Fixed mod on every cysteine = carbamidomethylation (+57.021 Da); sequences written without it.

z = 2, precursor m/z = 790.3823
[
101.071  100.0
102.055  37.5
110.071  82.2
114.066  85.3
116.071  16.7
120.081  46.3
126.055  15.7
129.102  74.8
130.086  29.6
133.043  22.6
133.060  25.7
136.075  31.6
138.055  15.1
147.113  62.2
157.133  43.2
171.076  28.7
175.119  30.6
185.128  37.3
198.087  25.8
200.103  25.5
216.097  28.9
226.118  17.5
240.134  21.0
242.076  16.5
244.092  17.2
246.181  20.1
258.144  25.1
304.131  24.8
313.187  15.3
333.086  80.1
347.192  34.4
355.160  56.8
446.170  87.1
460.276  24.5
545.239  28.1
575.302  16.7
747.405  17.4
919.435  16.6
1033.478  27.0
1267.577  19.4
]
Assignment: LAQSFNTNEDIAEK, 0.99
Modified residues: none
Error: -1.6 ppm
Backbone bonds with an ion: 8 of 13
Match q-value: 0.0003
Specificity: one end was not made by the enzyme
Stretches of unproven order: L1-A2, S4-F5, T7-E9, A12-E13
Peak labels: 147.11 y1; 347.19 y3; 460.28 y4; 575.30 y5; 919.44 y8; 1033.48 y9; 1267.58 y11; 185.13 b2; 313.19 b3; 129.10 y1-H2O; 130.09 y1-NH3; 258.14 y2-H2O; 157.13 a2; 101.07 Q immonium; 102.06 E immonium; 120.08 F immonium

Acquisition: Digestion enzyme: trypsin.